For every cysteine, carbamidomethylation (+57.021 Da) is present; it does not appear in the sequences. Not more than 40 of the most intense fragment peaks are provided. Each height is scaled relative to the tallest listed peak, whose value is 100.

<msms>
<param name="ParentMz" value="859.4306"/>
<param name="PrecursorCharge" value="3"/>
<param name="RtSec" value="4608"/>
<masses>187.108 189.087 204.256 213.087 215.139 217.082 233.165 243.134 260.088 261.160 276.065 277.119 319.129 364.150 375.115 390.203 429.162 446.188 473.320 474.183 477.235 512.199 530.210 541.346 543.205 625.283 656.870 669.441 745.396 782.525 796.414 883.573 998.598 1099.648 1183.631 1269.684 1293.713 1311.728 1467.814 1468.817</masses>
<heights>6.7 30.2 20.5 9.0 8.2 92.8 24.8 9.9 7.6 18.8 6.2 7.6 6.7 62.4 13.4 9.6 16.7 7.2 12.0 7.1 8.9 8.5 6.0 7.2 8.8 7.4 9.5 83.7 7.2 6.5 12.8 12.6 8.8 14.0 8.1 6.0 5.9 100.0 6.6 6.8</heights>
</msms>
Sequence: SEFLESVDSDGVPDTDTIPVGLRK
ID confidence: 90%
Chemical formula: C111H178N28O42; Monoisotopic mass: 2575.2653 Da; Intensity explained: 83%; Backbone bonds with an ion: 11 of 23; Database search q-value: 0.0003; Observed mass: 2575.270 Da; Termini: one end was not made by the enzyme; Order not fixed by the main ion series: S1-E2, E5-D10, G11-V12, P13-D14, P19-V20, G21-K24
Ion assignments: y12 1311.728 | b2 217.082 | y6 669.441 | b3 364.150 | a2 189.087 | int FL-CO 233.165 | int FL 261.160 | int PDTD 429.162 | y10 1099.648 | int DSDG 375.115 | y8 883.573 | y4 473.320 | int LE 243.134 | int EFL 390.203 | int PD 213.087 | b4 477.235 | y9 998.598 | int TI 215.139 | int SDG 260.088 | int EF 277.119 | y14 M+1 1468.817 | int SV 187.108 | y14 1467.814 | y7 782.525 | int PDTDT 530.210 | y12-H2O 1293.713

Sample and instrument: Proteolysis: trypsin. Measured on Q Exactive.